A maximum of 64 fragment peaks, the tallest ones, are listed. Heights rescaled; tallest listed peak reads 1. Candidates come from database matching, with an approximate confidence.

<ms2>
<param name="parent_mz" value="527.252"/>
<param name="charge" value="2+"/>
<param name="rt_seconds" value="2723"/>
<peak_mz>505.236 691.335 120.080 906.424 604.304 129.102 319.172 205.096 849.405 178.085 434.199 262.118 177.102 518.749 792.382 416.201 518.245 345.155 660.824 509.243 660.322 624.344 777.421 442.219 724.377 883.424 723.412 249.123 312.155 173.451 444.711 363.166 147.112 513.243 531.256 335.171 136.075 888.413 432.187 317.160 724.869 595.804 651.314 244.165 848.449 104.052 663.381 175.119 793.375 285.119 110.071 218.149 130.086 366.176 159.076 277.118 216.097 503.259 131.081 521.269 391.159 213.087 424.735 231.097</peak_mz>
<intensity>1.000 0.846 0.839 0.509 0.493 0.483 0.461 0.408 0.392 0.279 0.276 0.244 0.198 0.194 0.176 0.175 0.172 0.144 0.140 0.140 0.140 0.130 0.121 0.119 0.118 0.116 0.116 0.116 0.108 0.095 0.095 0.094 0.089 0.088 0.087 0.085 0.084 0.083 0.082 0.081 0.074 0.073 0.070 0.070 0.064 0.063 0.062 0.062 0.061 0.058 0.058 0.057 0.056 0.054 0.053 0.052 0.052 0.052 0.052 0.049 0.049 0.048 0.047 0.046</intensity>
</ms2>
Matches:
  FGGTSVADSGR	0.99
Modified residues: none | Molecular formula: C43H68N14O17 | Monoisotopic mass: 1052.4887 Da | Protein match: Aspartokinase (CLOSTASPAR_05441, C0D843) | Location: 8-18 | Taxon: [Clostridium] asparagiforme | Measured neutral mass: 1052.489 Da
Explained peaks: imm F 120.08 | int. GT-CO 131.08 | int. GT 159.08 | y1 175.12 | a2 177.10 | b2 205.10 | int. GGT 216.10 | b3 262.12 | y3 319.17 | a4 335.17 | b4-H2O 345.16 | b4 363.17 | y9-H2O^2 416.20 | b5-H2O 432.19 | y4 434.20 | y10-H2O^2 444.71 | y5 505.24 | prec-H2O^2 518.25 | prec-H2O^2 iso1 518.75 | b6-H2O 531.26 | y6 604.30 | y7 691.34 | y8 792.38 | y9 849.41 | y10-H2O 888.41 | y10 906.42

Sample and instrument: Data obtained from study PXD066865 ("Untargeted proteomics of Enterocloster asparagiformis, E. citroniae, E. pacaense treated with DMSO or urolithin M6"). The digestion used trypsin. Measured on Orbitrap Fusion.